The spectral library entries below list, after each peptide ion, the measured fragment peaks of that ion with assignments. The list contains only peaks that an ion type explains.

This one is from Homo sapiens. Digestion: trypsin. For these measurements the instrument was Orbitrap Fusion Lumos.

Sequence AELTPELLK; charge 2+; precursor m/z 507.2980
[942.546 4] "y8"
[924.535 5] "y8-H2O"
[813.506 100] "y7"
[795.495 13] "y7-H2O"
[700.423 56] "y6"
[599.375 94] "y5"
[502.323 5] "y4"
[453.269 10] "internal PELL"
[441.235 7] "internal ELTP"
[415.216 7] "b4"
[398.250 4] "y7-H2O 2+"
[373.281 11] "y3"
[340.186 16] "internal PEL"
[314.171 11] "b3"
[300.192 8] "y5 2+"
[286.175 2] "a3"
[260.197 6] "y2"
[227.102 8] "internal PE"
[215.139 16] "internal LT"
[201.087 75] "b2"
[197.128 3] "internal LT-H2O"
[187.144 12] "internal LT-CO"
[173.092 67] "a2"
[147.113 8] "y1"
[130.087 3] "y1-NH3"
[129.102 4] "y1-H2O"
[102.055 11] "imm E"
Conf.: 0.99